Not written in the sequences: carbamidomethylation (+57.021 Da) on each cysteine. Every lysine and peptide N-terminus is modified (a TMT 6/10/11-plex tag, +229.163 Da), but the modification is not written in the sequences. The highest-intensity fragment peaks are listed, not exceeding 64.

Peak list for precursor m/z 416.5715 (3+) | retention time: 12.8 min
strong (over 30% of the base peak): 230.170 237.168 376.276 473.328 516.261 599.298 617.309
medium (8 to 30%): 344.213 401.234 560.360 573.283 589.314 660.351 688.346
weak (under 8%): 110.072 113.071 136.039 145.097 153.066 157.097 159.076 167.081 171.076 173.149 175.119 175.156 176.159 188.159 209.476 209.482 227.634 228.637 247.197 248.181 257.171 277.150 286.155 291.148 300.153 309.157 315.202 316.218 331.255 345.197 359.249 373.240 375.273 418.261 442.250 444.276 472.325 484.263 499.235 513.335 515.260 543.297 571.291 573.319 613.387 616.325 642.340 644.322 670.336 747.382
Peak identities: 376.276: y1, 473.328: y2, 237.168: y2^2, 560.360: y3, 344.213: b1, 401.234: b2, 516.261: b3, 617.309: b4, 688.346: b5, 359.249: y1-NH3, 613.387: y4-H2O, 499.235: b3-NH3, 599.298: b4-H2O, 670.336: b5-H2O, 316.218: a1, 373.240: a2, 589.314: a4, 660.351: a5, 159.076: internal AS, 230.170: tag ion
Putative IDs: {"NGDTASPK": "very strong"}
Modified residues: only the fixed ones
Formula: C47[13C]8H92N12[15N]2O18
Calculated mass: 1246.6923 Da
Precursor error: +0.3 ppm
Explained intensity: 80%
Cleavages seen: 7 of 7
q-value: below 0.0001
From protein: Protein disulfide-isomerase (P4HB, P07237)

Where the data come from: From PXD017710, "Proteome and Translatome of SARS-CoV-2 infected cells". The sample analysed here came from Homo sapiens. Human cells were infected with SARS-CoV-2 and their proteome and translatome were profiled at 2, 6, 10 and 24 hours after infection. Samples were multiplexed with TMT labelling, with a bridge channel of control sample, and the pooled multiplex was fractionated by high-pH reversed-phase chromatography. Sample conditions: run type: fraction series; material: cells; fraction: 3. The protein sample was treated with trypsin for digestion. Fragment spectra were generated by HCD and measured on Q Exactive HF.